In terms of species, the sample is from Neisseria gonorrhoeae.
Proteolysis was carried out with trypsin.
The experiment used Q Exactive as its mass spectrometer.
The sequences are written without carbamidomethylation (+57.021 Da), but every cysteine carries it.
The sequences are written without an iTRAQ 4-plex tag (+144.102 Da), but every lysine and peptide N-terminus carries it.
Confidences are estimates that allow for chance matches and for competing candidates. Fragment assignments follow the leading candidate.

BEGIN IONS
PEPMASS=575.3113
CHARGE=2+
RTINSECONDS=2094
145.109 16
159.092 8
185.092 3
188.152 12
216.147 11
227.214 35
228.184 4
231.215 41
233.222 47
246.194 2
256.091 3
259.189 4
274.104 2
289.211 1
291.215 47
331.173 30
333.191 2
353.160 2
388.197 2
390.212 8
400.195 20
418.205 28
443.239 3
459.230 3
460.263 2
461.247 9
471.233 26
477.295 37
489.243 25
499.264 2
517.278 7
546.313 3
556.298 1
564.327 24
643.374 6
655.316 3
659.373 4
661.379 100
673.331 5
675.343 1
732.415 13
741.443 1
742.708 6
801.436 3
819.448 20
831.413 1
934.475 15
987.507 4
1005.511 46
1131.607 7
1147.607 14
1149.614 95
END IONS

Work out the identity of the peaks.
145.11 [intact tag]; 159.09 [W immonium]; 185.09 [internal PS]; 188.15 [a1]; 216.15 [b1]; 256.09 [internal DSA-H2O]; 274.10 [internal DSA]; 291.22 [y1]; 331.17 [b2]; 390.21 [a3]; 400.20 [b3-H2O]; 418.21 [b3]; 459.23 [y7-NH3 2+]; 460.26 [y2-NH3]; 461.25 [a4]; 471.23 [b4-H2O]; 477.30 [y2]; 489.24 [b4]; 546.31 [y3-H2O]; 564.33 [y3]; 643.37 [y4-H2O]; 655.32 [b6-H2O]; 661.38 [y4]; 673.33 [b6]; 732.42 [y5]; 801.44 [y6-H2O]; 819.45 [y6]; 934.48 [y7]; 1149.61 [parent]

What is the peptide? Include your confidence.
{"ADSAPSWK": "secure"}